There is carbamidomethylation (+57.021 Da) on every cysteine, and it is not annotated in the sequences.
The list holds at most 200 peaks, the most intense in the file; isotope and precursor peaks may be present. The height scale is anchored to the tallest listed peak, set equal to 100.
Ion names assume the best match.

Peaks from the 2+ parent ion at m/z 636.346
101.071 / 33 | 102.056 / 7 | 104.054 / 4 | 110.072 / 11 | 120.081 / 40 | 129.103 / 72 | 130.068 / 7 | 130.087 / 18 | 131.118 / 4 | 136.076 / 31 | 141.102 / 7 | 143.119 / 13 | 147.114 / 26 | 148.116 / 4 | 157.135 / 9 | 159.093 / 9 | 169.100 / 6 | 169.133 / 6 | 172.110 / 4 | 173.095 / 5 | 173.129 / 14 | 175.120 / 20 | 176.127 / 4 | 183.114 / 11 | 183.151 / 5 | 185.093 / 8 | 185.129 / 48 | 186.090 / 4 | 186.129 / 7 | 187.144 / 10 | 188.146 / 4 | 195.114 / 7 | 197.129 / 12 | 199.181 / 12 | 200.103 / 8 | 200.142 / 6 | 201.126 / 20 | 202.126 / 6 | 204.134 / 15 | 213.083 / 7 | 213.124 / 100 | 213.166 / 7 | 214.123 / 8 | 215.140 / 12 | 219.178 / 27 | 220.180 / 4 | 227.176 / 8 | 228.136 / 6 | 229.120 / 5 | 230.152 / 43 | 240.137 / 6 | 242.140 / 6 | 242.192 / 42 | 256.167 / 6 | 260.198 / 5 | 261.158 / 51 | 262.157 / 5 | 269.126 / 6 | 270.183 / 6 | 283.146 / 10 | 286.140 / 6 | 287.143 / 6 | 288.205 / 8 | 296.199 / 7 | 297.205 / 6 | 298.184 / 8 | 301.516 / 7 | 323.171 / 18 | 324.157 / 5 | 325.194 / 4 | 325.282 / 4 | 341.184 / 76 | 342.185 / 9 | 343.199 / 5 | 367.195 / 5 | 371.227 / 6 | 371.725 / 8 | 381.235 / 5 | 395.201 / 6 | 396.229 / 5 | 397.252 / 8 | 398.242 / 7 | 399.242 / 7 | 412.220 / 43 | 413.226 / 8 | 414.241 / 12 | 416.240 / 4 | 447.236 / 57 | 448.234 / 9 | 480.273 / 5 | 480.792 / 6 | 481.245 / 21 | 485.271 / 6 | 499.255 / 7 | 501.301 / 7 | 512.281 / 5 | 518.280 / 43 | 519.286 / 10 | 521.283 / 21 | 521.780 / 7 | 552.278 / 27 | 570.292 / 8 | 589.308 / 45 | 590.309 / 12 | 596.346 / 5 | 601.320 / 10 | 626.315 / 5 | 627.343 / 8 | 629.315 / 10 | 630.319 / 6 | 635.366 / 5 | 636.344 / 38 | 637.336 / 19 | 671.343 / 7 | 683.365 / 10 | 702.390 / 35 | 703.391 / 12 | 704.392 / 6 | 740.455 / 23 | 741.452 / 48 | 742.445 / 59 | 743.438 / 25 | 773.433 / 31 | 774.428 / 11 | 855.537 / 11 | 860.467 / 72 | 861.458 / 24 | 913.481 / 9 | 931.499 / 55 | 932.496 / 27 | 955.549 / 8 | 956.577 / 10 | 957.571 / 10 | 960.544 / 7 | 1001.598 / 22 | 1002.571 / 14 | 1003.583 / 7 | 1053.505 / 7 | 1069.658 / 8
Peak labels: imm(Q) = 101.071, y1-H2O = 129.103, y1-NH3 = 130.087, y1 = 147.114, y1 isotope = 148.116, imm(W) = 159.093, internal QA-CO = 172.110, a2 = 185.129, b2-H2O = 195.114, internal QA = 200.103, y2 = 204.134, b2 = 213.124, internal ALA = 256.167, y3 = 261.158, b3-H2O = 323.171, b3-NH3 = 324.157, b3 = 341.184, b3 isotope = 342.185, internal ASAL = 343.199, b4-NH3 = 395.201, b4 = 412.220, b4 isotope = 413.226, y4 = 447.236, b5-H2O = 481.245, b5 = 499.255, y5 = 518.280, y5 isotope = 519.286, y11-H2O 2+ = 521.283, y11-H2O 2+ isotope = 521.780, b6-H2O = 552.278, b6 = 570.292, y6 = 589.308, y6 isotope = 590.309, parent-H2O 2+ = 627.343, parent 2+ = 636.344, b7 = 683.365, y7 = 702.390, y7 isotope = 703.391, y7 2nd isotope = 704.392, y8 = 773.433, y9 = 860.467, y10-H2O = 913.481, y10 = 931.499, y10 isotope = 932.496
Proposed peptide: [+27.9949]-ALQASALAAWGGK (confidence 0.85)
Modifications: formylation on the N-terminus | Chemical formula: C57H90N16O17 | Explained intensity: 52% | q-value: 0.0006 | Organism: Homo sapiens | Stretches of unproven order: A1-L2

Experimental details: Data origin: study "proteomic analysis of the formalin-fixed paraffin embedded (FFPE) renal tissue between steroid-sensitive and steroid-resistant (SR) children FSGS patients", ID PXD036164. Sample organism: Homo sapiens. The sample: material: kidney biopsy, formalin-fixed paraffin-embedded; clinical group: focal segmental glomerulosclerosis (children). The proteins had been digested by trypsin. Instrument: Q Exactive HF (fragmentation by HCD).